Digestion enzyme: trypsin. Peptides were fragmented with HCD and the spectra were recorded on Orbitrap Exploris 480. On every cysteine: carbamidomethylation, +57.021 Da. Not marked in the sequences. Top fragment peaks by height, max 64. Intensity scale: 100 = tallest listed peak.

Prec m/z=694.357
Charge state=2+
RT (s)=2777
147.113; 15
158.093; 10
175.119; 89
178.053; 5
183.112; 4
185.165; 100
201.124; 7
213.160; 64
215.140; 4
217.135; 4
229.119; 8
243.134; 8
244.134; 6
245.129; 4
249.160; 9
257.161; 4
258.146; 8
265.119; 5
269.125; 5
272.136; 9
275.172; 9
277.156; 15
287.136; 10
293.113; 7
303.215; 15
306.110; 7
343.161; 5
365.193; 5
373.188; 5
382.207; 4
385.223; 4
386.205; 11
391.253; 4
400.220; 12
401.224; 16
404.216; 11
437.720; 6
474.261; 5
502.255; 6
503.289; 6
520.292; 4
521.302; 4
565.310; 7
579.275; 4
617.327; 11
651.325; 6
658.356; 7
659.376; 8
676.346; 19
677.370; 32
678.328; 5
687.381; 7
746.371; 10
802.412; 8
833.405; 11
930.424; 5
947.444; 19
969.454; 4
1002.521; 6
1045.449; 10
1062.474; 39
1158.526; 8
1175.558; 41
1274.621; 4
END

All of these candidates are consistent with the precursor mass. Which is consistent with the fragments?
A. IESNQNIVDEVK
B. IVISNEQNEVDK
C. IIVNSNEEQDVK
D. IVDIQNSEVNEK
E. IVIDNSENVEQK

Which one? E, IVIDNSENVEQK. b and y ions with a match: 3 for A, 5 for B, 3 for C, 5 for D and 12 for E.

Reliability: near certain, 99%
Assigned peaks: 185.165 = a2 | 213.160 = b2 | 1175.558 = y10 | 1062.474 = y9 | 947.444 = y8 | 147.113 = y1 | 833.405 = y7 | 386.205 = y3-H2O | 617.327 = y5 | 404.216 = y3 | 746.371 = y6 | 1045.449 = y9-NH3 | 275.172 = y2 | 1158.526 = y10-NH3 | 258.146 = y2-NH3 | 229.119 = ID internal | 201.124 = ID-CO internal | 503.289 = y4 | 930.424 = y8-NH3 | 343.161 = IDN internal | 1274.621 = y11 | 257.161 = y2-H2O | 579.275 = y10-H2O^2